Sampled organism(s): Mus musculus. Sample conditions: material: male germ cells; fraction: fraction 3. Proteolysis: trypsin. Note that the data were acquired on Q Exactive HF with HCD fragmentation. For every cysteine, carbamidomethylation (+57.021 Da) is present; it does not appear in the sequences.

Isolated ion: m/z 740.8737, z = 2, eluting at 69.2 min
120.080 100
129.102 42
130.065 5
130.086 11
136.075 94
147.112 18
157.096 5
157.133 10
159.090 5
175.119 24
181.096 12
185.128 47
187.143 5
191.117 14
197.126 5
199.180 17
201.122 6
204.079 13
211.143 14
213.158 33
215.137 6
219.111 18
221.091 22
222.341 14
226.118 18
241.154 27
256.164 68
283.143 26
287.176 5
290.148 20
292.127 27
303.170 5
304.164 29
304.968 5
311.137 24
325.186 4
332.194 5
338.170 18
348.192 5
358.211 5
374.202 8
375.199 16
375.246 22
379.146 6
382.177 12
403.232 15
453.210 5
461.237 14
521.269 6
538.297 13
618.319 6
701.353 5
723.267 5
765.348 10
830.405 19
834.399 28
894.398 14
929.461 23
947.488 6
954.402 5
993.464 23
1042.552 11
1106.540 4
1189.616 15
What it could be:
#1 GVFAIVEM(+15.99)GDISAR (confidence 0.99)
Calculated mass: 1479.7392 Da | Explained intensity: 28% | Protein match: Speckle targeted PIP5K1A-regulated poly(A) polymerase (Tut1, Q8R3F9) | Residues: 92-105 | Precursor neutral mass: 1479.733 Da
Ions assigned: 120.080 = immonium F, 129.102 = a2, 157.096 = b2, 175.119 = y1, 304.164 = b3, 332.194 = internal FAI, 375.199 = b4, 618.319 = y6, 701.353 = y7-CH4SO, 765.348 = y7, 894.398 = y8, 929.461 = y9-CH4SO, 993.464 = y9, 1042.552 = y10-CH4SO, 1106.540 = y10